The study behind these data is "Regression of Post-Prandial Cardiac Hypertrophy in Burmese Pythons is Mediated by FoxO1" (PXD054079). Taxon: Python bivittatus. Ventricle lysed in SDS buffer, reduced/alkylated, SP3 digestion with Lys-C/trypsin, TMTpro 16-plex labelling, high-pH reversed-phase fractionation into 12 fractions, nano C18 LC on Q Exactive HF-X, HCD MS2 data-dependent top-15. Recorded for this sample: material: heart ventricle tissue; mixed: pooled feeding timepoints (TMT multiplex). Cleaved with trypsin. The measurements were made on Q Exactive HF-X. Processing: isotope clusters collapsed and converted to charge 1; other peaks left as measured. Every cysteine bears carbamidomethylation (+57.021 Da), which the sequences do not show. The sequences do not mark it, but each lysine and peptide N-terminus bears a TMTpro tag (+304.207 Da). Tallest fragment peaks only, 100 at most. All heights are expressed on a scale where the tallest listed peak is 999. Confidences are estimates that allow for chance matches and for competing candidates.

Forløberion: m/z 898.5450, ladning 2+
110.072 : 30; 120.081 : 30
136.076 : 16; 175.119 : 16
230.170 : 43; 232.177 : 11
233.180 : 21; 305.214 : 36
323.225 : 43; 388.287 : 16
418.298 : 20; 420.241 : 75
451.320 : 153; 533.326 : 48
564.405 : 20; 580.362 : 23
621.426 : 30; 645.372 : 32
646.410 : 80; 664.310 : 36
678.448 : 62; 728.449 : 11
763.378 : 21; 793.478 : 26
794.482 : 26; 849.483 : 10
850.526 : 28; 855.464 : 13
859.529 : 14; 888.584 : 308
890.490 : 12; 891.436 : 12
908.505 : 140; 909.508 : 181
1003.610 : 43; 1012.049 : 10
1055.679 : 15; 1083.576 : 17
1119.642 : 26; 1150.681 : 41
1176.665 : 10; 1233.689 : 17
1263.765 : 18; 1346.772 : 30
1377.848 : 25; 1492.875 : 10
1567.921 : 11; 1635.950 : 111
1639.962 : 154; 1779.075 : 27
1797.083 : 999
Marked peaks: y6+ = 888.58, y1+ = 451.32, b5+ = 908.51, b3+ = 646.41, b1+ = 420.24, y4+ = 678.45, b2+ = 533.33, y7+ = 1003.61, y8+ = 1150.68, tag ion = 305.21, imm. F = 120.08, y3+ = 621.43, b4+ M+1 = 794.48, b4+ = 793.48, y2+ = 564.41, y9+ = 1263.77, b5-H2O+ = 890.49
Likeliest peptide: DLLFDPLGGIK
Probability correct: 0.99
Modifications: only the fixed ones; Chemical formula: C72[13C]14H140N14[15N]4O22; Calculated monoisotopic mass: 1795.0741 Da; Explained intensity: 36%; Backbone bonds with an ion: 9 of 10; Protein match: Zinc finger CCCH domain-containing protein 7B isoform X3 (ZC3H7B, A0A9F2MYR1); Species: Python bivittatus; Neutral mass: 1795.075 Da